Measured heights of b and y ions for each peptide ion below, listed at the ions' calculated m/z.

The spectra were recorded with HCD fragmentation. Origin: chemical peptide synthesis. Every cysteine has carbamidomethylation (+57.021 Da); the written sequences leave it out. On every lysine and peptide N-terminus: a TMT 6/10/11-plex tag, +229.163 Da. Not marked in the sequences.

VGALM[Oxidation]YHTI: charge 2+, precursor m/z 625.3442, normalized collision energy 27
233.15/10 [y2]
329.24/16 [b1]
370.21/15 [y3]
457.30/2 [b3]
509.27/93 [b7++]
533.27/4 [y4]
559.80/100 [b8++]
570.38/6 [b4]
680.31/2 [y5]
717.42/17 [b5]
880.48/26 [b6]
921.45/3 [y8]
1017.54/4 [b7]

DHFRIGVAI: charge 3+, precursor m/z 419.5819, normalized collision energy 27
132.10/24 [y1]
203.14/12 [y2]
345.20/4 [b1]
393.22/3 [b4++]
449.76/1 [b5++]
478.27/21 [b6++]
482.26/2 [b2]
527.80/75 [b7++]
563.32/100 [b8++]
628.41/1 [y6]
775.48/1 [y7]

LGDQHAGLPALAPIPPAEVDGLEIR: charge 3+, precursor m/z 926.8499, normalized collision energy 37
175.12/7 [y1]
288.20/19 [y2]
343.25/3 [b1]
390.71/28 [b5++]
426.23/26 [b6++]
454.74/100 [b7++]
511.29/93 [b8++]
515.30/28 [b3]
530.33/1 [y4]
549.79/13 [y10++]
559.81/18 [b9++]
587.35/58 [y5]
595.33/61 [b10++]
598.32/59 [y11++]
643.36/23 [b4]
651.87/21 [b11++]
687.39/16 [b12++]
702.38/7 [y6]
703.39/2 [y13++]
735.92/1 [b13++]
780.42/17 [b5]
801.45/11 [y7]
851.46/12 [b6]
908.48/27 [b7]
930.49/7 [y8]
1001.53/11 [y9]
1021.56/42 [b8]
1098.58/21 [y10]
1118.62/2 [b9]
1189.65/6 [b10]
1195.63/63 [y11]
1302.74/7 [b11]
1308.72/4 [y12]
1373.77/6 [b12]
1405.77/44 [y13]
1476.81/9 [y14]
1583.91/2 [b14]
1589.89/2 [y15]
1757.98/3 [y17]

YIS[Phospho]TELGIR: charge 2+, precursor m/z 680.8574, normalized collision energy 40
175.12/100 [y1]
288.20/7 [y2]
393.23/55 [b1]
458.31/52 [y4]
506.32/17 [b2]
587.35/8 [y5]
688.40/14 [y6]

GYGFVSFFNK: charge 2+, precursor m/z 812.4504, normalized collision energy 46
287.19/79 [b1]
376.28/33 [y1]
450.26/50 [b2]
490.32/20 [y2]
507.28/100 [b3]
637.39/13 [y3]
654.34/86 [b4]
753.41/32 [b5]
784.46/6 [y4]
840.45/24 [b6]
871.49/6 [y5]
987.51/3 [b7]

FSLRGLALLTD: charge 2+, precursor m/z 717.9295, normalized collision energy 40
134.04/8 [y1]
235.09/60 [y2]
377.24/19 [b1]
395.74/13 [b5++]
452.28/24 [b6++]
464.27/16 [b2]
487.80/97 [b7++]
544.34/100 [b8++]
577.35/24 [b3]
600.89/61 [b9++]
651.41/16 [b10++]
974.60/32 [b7]
1058.62/22 [y10]
1087.68/27 [b8]

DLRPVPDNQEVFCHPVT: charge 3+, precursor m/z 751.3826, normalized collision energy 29
110.07/71 [imm. H]
120.07/2 [y1]
219.13/5 [y2]
307.69/3 [b3++]
316.19/46 [y3]
345.20/28 [b1]
405.76/6 [b5++]
453.25/6 [y4]
458.28/2 [b2]
511.80/100 [b7++]
568.82/5 [b8++]
613.28/2 [y5]
614.38/3 [b3]
632.85/10 [b9++]
697.37/49 [b10++]
746.90/66 [b11++]
810.50/6 [b5]
820.44/51 [b12++]
900.45/70 [b13++]
954.48/4 [y16++]
968.98/30 [b14++]
1022.58/8 [b7]
1230.56/5 [y10]
1492.80/3 [b11]

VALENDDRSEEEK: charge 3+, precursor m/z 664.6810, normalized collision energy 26
329.24/6 [b1]
376.28/4 [y1]
400.28/3 [b2]
503.77/23 [y6++]
505.32/5 [y2]
513.36/3 [b3]
561.29/100 [y7++]
571.80/6 [b8++]
618.80/1 [y8++]
634.36/6 [y3]
642.40/6 [b4]
675.82/11 [y9++]
679.84/7 [b10++]
740.34/2 [y10++]
744.36/7 [b11++]
763.40/1 [y4]
796.88/3 [y11++]
808.88/4 [b12++]
832.40/11 [y12++]
850.44/3 [y5]
871.47/31 [b6]
986.50/6 [b7]

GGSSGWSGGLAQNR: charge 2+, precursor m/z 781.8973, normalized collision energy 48
175.12/89 [y1]
287.19/26 [b1]
289.16/19 [y2]
344.21/31 [b2]
431.25/42 [b3]
488.26/17 [y4]
518.28/47 [b4]
575.30/100 [b5]
658.36/6 [y6]
715.38/13 [y7]
761.38/31 [b6]
802.42/14 [y8]
848.41/17 [b7]
905.43/22 [b8]
962.45/55 [b9]

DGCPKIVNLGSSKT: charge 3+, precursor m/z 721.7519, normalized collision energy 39
120.07/2 [y1]
345.20/71 [b1]
402.22/24 [b2]
477.32/18 [y2]
508.78/100 [b5++]
562.25/61 [b3]
564.36/21 [y3]
565.33/56 [b6++]
574.35/2 [y9++]
614.86/30 [b7++]
651.39/16 [y4]
659.30/5 [b4]
671.88/46 [b8++]
708.41/50 [y5]
728.42/10 [b9++]
756.93/6 [b10++]
800.45/5 [b11++]
801.50/11 [y11++]
821.49/21 [y6]
843.97/3 [b12++]
910.03/6 [y13++]
935.54/27 [y7]
1016.56/11 [b5]
1034.60/16 [y8]
1129.64/6 [b6]
1147.69/6 [y9]
1228.71/3 [b7]

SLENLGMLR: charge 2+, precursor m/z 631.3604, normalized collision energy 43
175.12/100 [y1]
288.20/16 [y2]
317.20/35 [b1]
419.24/4 [y3]
430.29/24 [b2]
476.26/14 [y4]
559.33/42 [b3]
589.35/11 [y5]
673.37/78 [b4]
703.39/26 [y6]
786.46/20 [b5]
832.43/11 [y7]
843.48/78 [b6]
945.52/14 [y8]
974.52/17 [b7]

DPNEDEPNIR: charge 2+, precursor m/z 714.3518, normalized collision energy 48
175.12/52 [y1]
288.20/12 [y2]
345.20/100 [b1]
402.25/3 [y3]
442.25/6 [b2]
499.30/73 [y4]
556.29/15 [b3]
628.34/24 [y5]
685.34/8 [b4]
743.37/4 [y6]
800.36/25 [b5]
872.41/1 [y7]
929.40/7 [b6]
986.45/1 [y8]
1083.51/14 [y9]